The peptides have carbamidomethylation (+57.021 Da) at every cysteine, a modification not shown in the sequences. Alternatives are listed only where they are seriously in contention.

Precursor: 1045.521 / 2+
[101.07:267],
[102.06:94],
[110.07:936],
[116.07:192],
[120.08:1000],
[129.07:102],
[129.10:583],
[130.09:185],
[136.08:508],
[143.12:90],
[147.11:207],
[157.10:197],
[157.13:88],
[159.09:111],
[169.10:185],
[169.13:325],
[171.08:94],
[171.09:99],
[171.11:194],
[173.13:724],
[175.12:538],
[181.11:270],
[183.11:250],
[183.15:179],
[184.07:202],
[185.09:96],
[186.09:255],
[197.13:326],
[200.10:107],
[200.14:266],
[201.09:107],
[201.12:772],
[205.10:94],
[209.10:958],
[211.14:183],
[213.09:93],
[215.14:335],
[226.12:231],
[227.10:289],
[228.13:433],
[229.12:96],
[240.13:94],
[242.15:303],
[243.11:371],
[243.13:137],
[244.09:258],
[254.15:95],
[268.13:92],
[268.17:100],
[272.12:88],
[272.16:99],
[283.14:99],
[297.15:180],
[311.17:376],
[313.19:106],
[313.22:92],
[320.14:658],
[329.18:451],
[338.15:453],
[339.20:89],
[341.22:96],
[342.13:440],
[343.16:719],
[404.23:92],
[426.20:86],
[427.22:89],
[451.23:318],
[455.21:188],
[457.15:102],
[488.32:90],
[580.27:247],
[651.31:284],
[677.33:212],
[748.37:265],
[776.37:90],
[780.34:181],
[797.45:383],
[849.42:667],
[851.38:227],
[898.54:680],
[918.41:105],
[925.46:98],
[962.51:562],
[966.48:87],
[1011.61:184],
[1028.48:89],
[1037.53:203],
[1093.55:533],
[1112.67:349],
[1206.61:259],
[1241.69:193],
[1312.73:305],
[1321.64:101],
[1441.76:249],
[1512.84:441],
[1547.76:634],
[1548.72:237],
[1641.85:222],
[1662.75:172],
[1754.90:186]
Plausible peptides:
#1 TVAGVDPEDLMLTACLAASR, confident
Modified residues: only the fixed ones | Molecular formula: C87H148N24O31S2 | Theoretical neutral mass: 2089.0184 Da | Intensity explained: 31% | Source protein: Plasma membrane ATPase (pma-1, P07038) | Protein positions: 395-414 | Protein's organism: Neurospora crassa | Observed mass: 2089.027 Da | Residues whose order the peaks leave open: T1-V2, V5-D6, P7-L10, C15-L16, A17-S19
What each peak is: 175.12 [y1], 404.23 [y4], 677.33 [y6], 748.37 [y7], 849.42 [y8], 962.51 [y9], 1093.55 [y10], 1547.76 [y14], 201.12 [b2], 272.16 [b3], 329.18 [b4], 183.11 [b2-H2O], 254.15 [b3-H2O], 311.17 [b4-H2O], 173.13 [a2], 228.13 [VAG internal], 272.12 [GVD internal], 342.13 [DPE internal], 343.16 [AGVD internal], 455.21 [PEDL internal], 457.15 [DPED internal], 102.06 [E immonium]

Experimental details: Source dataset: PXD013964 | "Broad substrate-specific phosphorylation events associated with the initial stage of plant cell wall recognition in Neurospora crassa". The analysed material came from Neurospora crassa. The sample was digested using trypsin. The mass spectrometer was Q Exactive.